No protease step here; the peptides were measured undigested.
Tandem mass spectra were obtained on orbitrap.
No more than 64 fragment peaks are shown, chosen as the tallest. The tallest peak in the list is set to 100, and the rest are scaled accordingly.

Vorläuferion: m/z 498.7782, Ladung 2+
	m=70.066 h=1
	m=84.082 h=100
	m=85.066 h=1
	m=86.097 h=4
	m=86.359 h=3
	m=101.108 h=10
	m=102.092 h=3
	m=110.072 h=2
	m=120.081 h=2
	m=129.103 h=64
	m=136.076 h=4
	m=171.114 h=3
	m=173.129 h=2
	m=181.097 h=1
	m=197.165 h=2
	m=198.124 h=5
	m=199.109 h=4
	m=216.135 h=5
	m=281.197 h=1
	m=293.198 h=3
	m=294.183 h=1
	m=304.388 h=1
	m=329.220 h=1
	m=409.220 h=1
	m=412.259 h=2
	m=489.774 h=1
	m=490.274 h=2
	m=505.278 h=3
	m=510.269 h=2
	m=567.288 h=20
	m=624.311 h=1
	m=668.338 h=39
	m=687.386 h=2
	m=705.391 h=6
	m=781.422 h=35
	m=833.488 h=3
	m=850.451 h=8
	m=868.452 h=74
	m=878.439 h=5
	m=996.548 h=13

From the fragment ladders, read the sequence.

From precursor m/z 498.7782 and charge 2+, the neutral mass comes to 995.542 Da.

Stepping through the y ions from the C-terminus, beginning from water plus a proton (19.018):
y? 409.220: +390.202 = a gap, left open
y? 510.269: +101.049 = T
y? 567.288: +57.019 = G
y? 668.338: +101.050 = T
y? 781.422: +113.084 = L/I
y? 868.452: +87.030 = S
Last y ion to MH+: 128.10 = K

b series, read from the N-terminus, starting from a proton (1.007):
b2 216.135: +215.128 = possibly K + S (order not shown)
b3 329.220: +113.085 = L/I

So far the sequence reads KSLTGT[390.202], with masses in place of the unread parts. Leu and Ile weigh the same, so both are written L.

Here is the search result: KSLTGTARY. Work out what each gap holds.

ARY weighs 390.202, for the gap of 390.202.
The peptide's calculated mass is 995.540 Da.

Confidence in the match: near certain, 99%
What each peak is: y3 = 409.220, y4 = 510.269, y5 = 567.288, y6 = 668.338, y7 = 781.422, y8 = 868.452, b2 = 216.135, b3 = 329.220, y8-H2O = 850.451, b2-H2O = 198.124, b2-NH3 = 199.109, b4-H2O = 412.259, a1 = 101.108, parent-H2O++ = 489.774, parent = 996.548, imm. K-NH3 = 84.082, imm. L/I = 86.097, imm. Y = 136.076